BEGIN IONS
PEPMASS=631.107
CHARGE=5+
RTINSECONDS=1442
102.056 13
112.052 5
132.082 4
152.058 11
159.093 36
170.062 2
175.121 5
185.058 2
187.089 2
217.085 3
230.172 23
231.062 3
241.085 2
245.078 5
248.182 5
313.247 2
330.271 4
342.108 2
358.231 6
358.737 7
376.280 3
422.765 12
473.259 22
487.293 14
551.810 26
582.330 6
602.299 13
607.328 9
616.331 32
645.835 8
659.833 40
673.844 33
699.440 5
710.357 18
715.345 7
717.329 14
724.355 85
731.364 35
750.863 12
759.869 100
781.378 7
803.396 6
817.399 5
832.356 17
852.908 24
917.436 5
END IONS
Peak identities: E immonium (102.056), W immonium (159.093), y1 (175.121), int DE-CO (217.085), cleaved tag (230.172), int DD (231.062), int DE (245.078), b2 (358.231), y4²⁺ (358.737), y5²⁺ (422.765), b3 (473.259), y6²⁺ (487.293), y7²⁺ (551.810), b4 (602.299), y8-H2O²⁺ (607.328), y8²⁺ (616.331), b8²⁺ (659.833), y9²⁺ (673.844), y4-NH3 (699.440), b9-H2O²⁺ (715.345), b5 (717.329), b9²⁺ (724.355), y10²⁺ (731.364), y11-H2O²⁺ (750.863), y11²⁺ (759.869), b10²⁺ (817.399), b6 (832.356), y12²⁺ (852.908), y13²⁺ (917.436)
Peptide: [TMT6plex]-GADEDDEK[TMT6plex]EWGDDEEEQPSK[TMT6plex]R
Assignment confidence: 99%
Modifications: a TMT 6/10/11-plex tag on the N-terminus, a TMT 6/10/11-plex tag on K8 and a TMT 6/10/11-plex tag on K20
Elemental formula: C123[13C]12H206N31[15N]3O52
Intensity explained: 87%
Bond coverage: 16 of 20
Protein: Spliceosome associated factor 3, U4/U6 recycling protein (SART3, Q15020)
Residues whose order the peaks leave open: G1-A2, E7-K8, P18-K20

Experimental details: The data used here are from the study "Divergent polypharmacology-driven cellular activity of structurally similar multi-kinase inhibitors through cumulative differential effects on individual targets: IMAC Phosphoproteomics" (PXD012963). The sample analysed here came from Homo sapiens. Experimental condition: strain: NCI-H1155; material: cells; health: lung cancer cell line; dose: 1 µM; time: 3 h; extract: IMAC phosphopeptide enrichment; tmt channels: DMSO vehicle, foretinib, cabozantinib (duplicates each). The digesting enzyme was trypsin. Data acquired on Q Exactive.